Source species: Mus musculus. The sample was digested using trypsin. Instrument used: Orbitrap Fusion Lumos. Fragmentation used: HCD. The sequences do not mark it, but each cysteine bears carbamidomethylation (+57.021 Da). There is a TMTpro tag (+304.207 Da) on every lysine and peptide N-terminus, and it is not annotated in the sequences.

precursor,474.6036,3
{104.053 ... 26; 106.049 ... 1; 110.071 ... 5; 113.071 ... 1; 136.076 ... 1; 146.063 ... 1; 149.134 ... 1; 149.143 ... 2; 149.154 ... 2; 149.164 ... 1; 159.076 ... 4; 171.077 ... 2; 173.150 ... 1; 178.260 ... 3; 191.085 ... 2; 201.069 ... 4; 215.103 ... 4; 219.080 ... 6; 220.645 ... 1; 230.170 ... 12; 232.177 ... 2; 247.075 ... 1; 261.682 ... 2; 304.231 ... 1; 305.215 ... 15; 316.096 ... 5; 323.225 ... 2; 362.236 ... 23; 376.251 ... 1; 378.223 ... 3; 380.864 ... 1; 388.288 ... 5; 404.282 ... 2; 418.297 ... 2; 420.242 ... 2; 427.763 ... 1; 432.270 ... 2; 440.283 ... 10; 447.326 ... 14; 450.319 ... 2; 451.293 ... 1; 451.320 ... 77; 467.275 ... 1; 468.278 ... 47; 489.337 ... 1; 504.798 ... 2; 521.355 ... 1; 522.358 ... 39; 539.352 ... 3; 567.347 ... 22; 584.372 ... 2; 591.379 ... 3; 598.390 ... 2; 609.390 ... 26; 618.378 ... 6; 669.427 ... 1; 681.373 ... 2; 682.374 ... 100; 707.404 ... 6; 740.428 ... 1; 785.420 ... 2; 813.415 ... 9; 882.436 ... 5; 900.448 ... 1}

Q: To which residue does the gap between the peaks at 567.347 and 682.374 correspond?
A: Observed difference: 115.027. Matching residue: aspartate (D). Residue mass: 115.027.

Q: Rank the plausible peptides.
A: YVDMSAK
P(correct): 0.99

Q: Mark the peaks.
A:
ion	m/z
immonium M	104.053
immonium Y	136.076
int. SA	159.076
int. MS-CO	191.085
int. MS-H2O	201.069
int. VD	215.103
int. MS	219.080
int. DM	247.075
y2^2+	261.682
whole tag	305.215
a1	440.283
y1	451.320
b1	468.278
y2	522.358
a2	539.352
b2	567.347
y3-H2O	591.379
y3	609.390
b3	682.374
y4	740.428
a4	785.420
b4	813.415
b5-H2O	882.436
b5	900.448